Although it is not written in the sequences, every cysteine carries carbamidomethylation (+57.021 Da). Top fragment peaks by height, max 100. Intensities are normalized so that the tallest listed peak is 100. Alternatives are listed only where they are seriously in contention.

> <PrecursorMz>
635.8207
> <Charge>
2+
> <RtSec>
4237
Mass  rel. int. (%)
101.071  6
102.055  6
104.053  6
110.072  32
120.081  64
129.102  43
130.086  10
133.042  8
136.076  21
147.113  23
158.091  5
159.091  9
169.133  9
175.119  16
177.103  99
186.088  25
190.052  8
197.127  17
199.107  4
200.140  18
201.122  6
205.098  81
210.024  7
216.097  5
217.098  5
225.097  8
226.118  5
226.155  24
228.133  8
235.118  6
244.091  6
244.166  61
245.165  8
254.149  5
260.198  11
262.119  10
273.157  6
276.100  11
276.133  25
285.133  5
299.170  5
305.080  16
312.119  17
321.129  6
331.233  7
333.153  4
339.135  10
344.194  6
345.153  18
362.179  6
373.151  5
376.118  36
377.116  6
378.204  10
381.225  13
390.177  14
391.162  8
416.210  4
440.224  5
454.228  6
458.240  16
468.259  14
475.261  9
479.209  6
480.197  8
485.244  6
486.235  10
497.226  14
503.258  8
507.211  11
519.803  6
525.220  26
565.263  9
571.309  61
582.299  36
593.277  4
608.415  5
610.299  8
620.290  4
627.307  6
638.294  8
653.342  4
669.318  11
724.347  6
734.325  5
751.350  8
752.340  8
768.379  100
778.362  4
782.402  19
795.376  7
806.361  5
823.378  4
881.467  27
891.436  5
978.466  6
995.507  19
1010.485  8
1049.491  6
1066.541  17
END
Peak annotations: 147.113: y1 +K | 244.166: y2 +P | 381.225: y3 +H | 468.259: y4 +S | 582.299: y5 +N | 768.379: y6 +W | 881.467: y7 +I | 995.507: y8 +N | 1066.541: y9 +A | 205.098: b2 +GF | 276.133: b3 +A | 390.177: b4 +N | 503.258: b5 +I | 129.102: y1-H2O | 130.086: y1-NH3 | 226.155: y2-H2O | 751.350: y6-NH3 | 978.466: y8-NH3 | 373.151: b4-NH3 | 485.244: b5-H2O | 486.235: b5-NH3 | 177.103: a2 | 362.179: a4 | 627.307: precursor-NH3++ | 158.091: int AN-CO | 186.088: int AN | 200.140: int NI-CO | 225.097: int SH | 228.133: int NI | 235.118: int HP | 299.170: int ANI | 525.220: int WNSH | 110.072: H immonium | 120.081: F immonium | 159.091: W immonium
What it could be:
- GFANIWNSHPK (0.99)
PTMs: none
Formula: C59H83N17O15
Theoretical neutral mass: 1269.6255 Da
Intensity explained: 59%
Bond coverage: 9 of 10
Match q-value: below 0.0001
Observed mass: 1269.627 Da

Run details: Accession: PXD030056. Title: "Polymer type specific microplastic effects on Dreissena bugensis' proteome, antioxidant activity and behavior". The material is from Dreissena rostriformis bugensis. Sample conditions: material: digestive gland. The peptides come from proteins digested with trypsin. These spectra were measured on Q Exactive HF-X.